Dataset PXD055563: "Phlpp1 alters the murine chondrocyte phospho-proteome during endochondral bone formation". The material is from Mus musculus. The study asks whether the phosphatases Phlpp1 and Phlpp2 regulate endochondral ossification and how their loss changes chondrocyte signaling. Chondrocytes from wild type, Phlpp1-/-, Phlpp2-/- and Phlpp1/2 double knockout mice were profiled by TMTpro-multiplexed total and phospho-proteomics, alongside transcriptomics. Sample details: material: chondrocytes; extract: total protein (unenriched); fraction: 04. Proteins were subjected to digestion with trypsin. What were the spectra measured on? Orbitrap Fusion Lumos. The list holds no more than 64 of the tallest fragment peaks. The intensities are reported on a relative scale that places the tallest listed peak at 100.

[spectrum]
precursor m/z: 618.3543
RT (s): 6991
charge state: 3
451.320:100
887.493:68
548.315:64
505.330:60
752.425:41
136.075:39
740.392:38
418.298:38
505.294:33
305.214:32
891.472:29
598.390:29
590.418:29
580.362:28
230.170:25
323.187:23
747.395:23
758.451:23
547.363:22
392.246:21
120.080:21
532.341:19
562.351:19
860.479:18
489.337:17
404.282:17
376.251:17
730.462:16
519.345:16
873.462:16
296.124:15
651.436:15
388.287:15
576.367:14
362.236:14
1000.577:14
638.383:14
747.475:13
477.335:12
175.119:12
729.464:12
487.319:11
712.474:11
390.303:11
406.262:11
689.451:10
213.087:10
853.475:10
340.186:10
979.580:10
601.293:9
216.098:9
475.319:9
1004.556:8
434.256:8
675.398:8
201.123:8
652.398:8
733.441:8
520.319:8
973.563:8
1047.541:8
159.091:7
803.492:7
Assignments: 451.32 -> y1; 887.49 -> b5; 548.32 -> b2; 740.39 -> y3; 305.21 -> tag ion; 580.36 -> y2; 758.45 -> b4; 562.35 -> y2-H2O; 362.24 -> b1; 1000.58 -> b6; 853.48 -> y4; 340.19 -> internal-PLE; 520.32 -> a2; 159.09 -> immonium W
Match: [TMTpro]-GWPLELLC[Carbamidomethyl]EK[TMTpro] [60%]; [TMTpro]-GWPLELIC[Carbamidomethyl]EK[TMTpro] [40%]
The sequence fits with Ile and with Leu.
Precursor neutral mass: 1852.041 Da